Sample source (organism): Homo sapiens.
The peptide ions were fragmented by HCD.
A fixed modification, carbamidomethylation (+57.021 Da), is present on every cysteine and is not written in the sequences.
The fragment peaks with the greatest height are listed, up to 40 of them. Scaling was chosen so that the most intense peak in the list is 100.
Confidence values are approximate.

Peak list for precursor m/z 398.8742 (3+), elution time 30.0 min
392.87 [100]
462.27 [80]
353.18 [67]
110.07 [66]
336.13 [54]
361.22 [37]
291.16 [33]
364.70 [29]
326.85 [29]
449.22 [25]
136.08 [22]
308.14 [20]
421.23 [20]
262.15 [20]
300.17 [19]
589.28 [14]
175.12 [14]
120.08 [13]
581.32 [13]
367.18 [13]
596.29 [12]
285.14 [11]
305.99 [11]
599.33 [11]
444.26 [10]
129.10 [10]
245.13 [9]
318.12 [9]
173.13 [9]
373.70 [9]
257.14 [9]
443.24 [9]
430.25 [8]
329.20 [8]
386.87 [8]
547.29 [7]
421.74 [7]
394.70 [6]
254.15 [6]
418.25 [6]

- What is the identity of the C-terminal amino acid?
  Arginine [R].

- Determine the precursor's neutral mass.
  1193.601 Da, obtained as 3 × (m/z − 1.00728).

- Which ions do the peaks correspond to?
  175.12 y1, 262.15 y2, 361.22 y3, 462.27 y4, 599.33 y5, 300.17 y5(2+), 373.70 y6(2+), 430.25 y7(2+), 336.13 b3, 449.22 b4, 596.29 b5, 367.18 b6(2+), 245.13 y2-NH3, 444.26 y4-H2O, 581.32 y5-H2O, 291.16 y5-H2O(2+), 364.70 y6-H2O(2+), 318.12 b3-H2O, 308.14 a3, 392.87 parent-H2O(3+), 257.14 internal-FH-CO, 285.14 internal-FH, 110.07 imm. H, 120.08 imm. F

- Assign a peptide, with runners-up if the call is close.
  [Gln->pyro-Glu]-QSHLFHTVSR
Confidence in the match: confident